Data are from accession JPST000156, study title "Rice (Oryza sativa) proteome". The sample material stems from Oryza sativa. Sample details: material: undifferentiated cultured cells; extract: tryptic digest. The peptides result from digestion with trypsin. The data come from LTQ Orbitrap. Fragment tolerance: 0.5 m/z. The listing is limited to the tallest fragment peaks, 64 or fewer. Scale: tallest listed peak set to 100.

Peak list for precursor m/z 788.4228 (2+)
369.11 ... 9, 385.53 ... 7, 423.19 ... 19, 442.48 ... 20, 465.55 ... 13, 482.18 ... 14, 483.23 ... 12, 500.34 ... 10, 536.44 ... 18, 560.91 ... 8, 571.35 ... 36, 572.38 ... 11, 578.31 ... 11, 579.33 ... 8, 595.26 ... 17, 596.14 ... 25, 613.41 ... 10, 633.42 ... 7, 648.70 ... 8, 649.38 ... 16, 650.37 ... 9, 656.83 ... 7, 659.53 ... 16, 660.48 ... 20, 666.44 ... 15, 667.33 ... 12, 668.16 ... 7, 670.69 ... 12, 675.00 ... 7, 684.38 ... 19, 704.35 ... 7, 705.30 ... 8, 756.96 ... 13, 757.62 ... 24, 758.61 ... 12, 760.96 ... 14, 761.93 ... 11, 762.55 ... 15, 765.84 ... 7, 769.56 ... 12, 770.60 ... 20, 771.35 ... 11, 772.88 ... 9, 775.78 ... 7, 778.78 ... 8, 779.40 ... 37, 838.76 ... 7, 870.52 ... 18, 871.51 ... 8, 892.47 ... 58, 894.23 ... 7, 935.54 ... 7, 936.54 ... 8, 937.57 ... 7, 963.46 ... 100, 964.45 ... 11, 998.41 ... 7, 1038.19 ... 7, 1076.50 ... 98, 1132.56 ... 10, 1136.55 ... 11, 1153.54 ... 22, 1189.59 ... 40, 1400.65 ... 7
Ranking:
* SNGQILAINEIFEK	0.99
Modified residues: none | Chemical formula: C70H114N18O23 | Intensity explained: 43% | Cleavages seen: 6 of 13 | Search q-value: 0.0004 | Protein match: Large ribosomal subunit protein eL20 (RPL18A, Q943F3) | Residues: 56-69 | Measured neutral mass: 1574.831 Da | Stretches of unproven order: S1-G3, I8-I11, F12-K14
Ions assigned:
369.11 ... 9 b4-H2O, 385.53 ... 7 ?, 423.19 ... 19 y3, 442.48 ... 20 ?, 465.55 ... 13 ?, 482.18 ... 14 b5-H2O, 483.23 ... 12 ?, 500.34 ... 10 b5, 536.44 ... 18 ?, 560.91 ... 8 ?, 571.35 ... 36 ?, 572.38 ... 11 ?, 578.31 ... 11 ?, 579.33 ... 8 ?, 595.26 ... 17 b6-H2O, 596.14 ... 25 ?, 613.41 ... 10 b6, 633.42 ... 7 ?, 648.70 ... 8 ?, 649.38 ... 16 ?, 650.37 ... 9 ?, 656.83 ... 7 ?, 659.53 ... 16 y11++, 660.48 ... 20 ?, 666.44 ... 15 ?, 667.33 ... 12 ?, 668.16 ... 7 ?, 670.69 ... 12 ?, 675.00 ... 7 ?, 684.38 ... 19 b7, 704.35 ... 7 ?, 705.30 ... 8 ?, 756.96 ... 13 ?, 757.62 ... 24 ?, 758.61 ... 12 ?, 760.96 ... 14 ?, 761.93 ... 11 ?, 762.55 ... 15 ?, 765.84 ... 7 ?, 769.56 ... 12 ?, 770.60 ... 20 ?, 771.35 ... 11 ?, 772.88 ... 9 ?, 775.78 ... 7 ?, 778.78 ... 8 ?, 779.40 ... 37 ?, 838.76 ... 7 ?, 870.52 ... 18 ?, 871.51 ... 8 ?, 892.47 ... 58 y7, 894.23 ... 7 ?, 935.54 ... 7 ?, 936.54 ... 8 ?, 937.57 ... 7 ?, 963.46 ... 100 y8, 964.45 ... 11 y8 13C, 998.41 ... 7 ?, 1038.19 ... 7 ?, 1076.50 ... 98 y9, 1132.56 ... 10 ?, 1136.55 ... 11 b11-NH3, 1153.54 ... 22 b11, 1189.59 ... 40 y10, 1400.65 ... 7 ?